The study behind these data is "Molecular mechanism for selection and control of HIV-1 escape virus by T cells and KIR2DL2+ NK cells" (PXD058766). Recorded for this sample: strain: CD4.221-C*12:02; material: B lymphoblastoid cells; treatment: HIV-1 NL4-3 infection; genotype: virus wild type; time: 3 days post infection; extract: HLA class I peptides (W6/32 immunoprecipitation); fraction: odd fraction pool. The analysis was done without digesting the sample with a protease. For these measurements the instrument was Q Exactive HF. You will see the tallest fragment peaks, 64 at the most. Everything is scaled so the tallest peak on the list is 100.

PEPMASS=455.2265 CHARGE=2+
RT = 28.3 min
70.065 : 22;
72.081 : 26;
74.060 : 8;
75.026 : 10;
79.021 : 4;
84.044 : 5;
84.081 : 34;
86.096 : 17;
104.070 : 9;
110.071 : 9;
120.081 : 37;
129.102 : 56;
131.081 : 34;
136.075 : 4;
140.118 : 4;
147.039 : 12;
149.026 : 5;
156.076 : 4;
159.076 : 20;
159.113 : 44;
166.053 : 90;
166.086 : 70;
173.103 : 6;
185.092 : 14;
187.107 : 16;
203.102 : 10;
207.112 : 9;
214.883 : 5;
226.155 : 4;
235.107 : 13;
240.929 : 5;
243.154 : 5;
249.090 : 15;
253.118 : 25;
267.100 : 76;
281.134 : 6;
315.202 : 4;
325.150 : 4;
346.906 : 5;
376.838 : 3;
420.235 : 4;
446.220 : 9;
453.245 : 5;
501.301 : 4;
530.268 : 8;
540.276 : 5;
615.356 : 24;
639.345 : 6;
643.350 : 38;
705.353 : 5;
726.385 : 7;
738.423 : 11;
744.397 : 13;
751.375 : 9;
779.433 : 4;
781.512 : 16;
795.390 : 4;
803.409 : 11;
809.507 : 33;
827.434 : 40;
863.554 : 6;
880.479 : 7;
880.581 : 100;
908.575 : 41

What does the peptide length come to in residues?
Its length is 9 residues.

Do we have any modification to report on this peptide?
Yes, this peptide carries oxidation on M9.

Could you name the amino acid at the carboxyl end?
Methionine, M.

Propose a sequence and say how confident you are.
SASRAGITM[Oxidation]
Probability correct: 99%
Competing matches: n/a

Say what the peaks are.
T immonium at 74.06, L/I immonium at 86.10, a2 at 131.08, b2 at 159.08, y1 at 166.05, y2-CH4SO at 203.10, y2-H2O at 249.09, y2 at 267.10, parent-H2O^2 at 446.22, b6 at 530.27, a7 at 615.36, b7 at 643.35, b8-H2O at 726.39, b8 at 744.40, y7 at 751.38

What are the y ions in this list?
y1, y2 and y7.